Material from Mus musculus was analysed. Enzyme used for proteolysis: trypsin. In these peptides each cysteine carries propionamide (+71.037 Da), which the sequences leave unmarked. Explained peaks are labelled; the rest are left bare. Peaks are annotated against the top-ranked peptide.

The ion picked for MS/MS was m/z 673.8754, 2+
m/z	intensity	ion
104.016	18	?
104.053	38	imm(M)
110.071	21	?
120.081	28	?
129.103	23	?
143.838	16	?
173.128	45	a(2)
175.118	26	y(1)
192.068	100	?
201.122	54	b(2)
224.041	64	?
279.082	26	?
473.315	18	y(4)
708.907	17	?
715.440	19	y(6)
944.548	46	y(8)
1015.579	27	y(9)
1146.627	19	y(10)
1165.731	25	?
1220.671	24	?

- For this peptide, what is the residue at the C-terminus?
  Arginine, R.

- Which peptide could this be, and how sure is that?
  SLMAQTLEAVKR
Reliability: very high, 99%
Other possibilities: -

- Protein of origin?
  Small ribosomal subunit protein uS7m (Mrps7, Q80X85), residues 109 to 120.

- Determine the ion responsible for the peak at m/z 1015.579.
  m/z 1015.579: y(9), the last 9 residues (AQTLEAVKR), charge 1+.

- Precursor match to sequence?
  The error is -1.9 ppm, given a calculated m/z of 673.8767.

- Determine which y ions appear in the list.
  y1, y4, y6, y8, y9 and y10.